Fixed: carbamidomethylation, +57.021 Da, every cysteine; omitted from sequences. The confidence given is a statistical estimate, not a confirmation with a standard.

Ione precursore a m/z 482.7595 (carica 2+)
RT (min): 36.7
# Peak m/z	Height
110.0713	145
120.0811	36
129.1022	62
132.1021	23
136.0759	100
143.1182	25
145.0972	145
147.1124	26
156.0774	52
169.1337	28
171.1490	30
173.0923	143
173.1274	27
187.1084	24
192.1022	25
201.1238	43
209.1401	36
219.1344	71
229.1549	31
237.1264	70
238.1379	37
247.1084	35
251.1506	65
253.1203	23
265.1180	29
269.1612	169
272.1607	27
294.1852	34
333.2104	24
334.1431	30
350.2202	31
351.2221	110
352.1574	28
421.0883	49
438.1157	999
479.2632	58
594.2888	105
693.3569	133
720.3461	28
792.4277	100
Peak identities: y1 (147.1124); y2 (294.1852); y4 (479.2632); y5 (594.2888); y6 (693.3569); y7 (792.4277); b2 (173.0923); b3 (272.1607); y1-H2O (129.1022); a2 (145.0972); Imm-F (120.0811)
Possible identities:
1. TAVVDGQFK	confident
Mods: none; Monoisotopic mass: 963.5025 Da; Precursor mass error: +2.0 ppm; Explained intensity: 27%; From protein: Peroxiredoxin-1 (prdx2, Q6DGJ6); Residues: 18-26; Organism: Danio rerio; Observed mass: 963.504 Da; Peptide ends: one end was not made by the enzyme; Order taken from the database: T1-A2, G6-Q7

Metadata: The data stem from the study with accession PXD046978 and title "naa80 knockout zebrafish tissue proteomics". Taxon: Danio rerio. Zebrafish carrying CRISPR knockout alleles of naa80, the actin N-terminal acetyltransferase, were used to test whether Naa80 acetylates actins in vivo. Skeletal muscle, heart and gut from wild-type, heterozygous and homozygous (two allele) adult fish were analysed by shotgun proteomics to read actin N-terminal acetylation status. Tissue lysis in NP-40 buffer, reduction/alkylation, protein aggregation capture on magnetic beads, trypsin/LysC digestion, C18 desalting; nanoLC 50 cm C18, 195 min gradient, Orbitrap Exploris 480 DDA Top15 HCD. Sample conditions: material: gut; genotype: wild type. The peptides result from digestion with trypsin. Which instrument and fragmentation? Orbitrap Exploris 480 and HCD.